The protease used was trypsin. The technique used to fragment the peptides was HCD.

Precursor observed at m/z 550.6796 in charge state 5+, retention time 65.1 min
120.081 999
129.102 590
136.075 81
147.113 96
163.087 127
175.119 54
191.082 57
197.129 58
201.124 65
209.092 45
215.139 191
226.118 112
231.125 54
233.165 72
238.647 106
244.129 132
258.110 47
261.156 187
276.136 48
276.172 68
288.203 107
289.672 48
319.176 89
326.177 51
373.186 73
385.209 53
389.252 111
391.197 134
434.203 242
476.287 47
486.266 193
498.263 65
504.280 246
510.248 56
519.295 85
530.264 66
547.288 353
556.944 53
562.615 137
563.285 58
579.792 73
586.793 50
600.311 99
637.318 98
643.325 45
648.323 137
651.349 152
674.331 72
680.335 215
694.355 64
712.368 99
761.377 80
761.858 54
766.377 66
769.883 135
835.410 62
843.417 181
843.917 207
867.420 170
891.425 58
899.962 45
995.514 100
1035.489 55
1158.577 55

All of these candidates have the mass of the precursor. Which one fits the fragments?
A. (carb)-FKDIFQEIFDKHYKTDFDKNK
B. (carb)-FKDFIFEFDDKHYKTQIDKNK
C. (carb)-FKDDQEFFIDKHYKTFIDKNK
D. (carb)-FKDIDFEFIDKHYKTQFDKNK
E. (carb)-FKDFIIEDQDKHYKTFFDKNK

A: (carb)-FKDIFQEIFDKHYKTDFDKNK.

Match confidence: high
Labelled peaks: y1 = 147.113; y2 = 261.156; y3 = 389.252; y4 = 504.280; y5 = 651.349; y5 2+ = 326.177; y6 = 766.377; y7 = 867.420; y8 = 995.514; y8 2+ = 498.263; y9 = 1158.577; y9 2+ = 579.792; y10 2+ = 648.323; y11 2+ = 712.368; y12 2+ = 769.883; y13 2+ = 843.417; y13 3+ = 562.615; y14 2+ = 899.962; y14 3+ = 600.311; y15 3+ = 643.325; b1 = 191.082; b2 = 319.176; b3 = 434.203; b4 = 547.288; b5 = 694.355; y1-H2O = 129.102; y2-NH3 = 244.129; y4-H2O = 486.266; y12-NH3 2+ = 761.377; b3-NH3 2+ = 209.092; b4-NH3 = 530.264; a1 = 163.087; a4 = 519.295; int(QE) = 258.110; int(FQ) = 276.136; int(FDK) = 391.197; F immonium = 120.081; Y immonium = 136.075; y13 2+ isotope = 843.917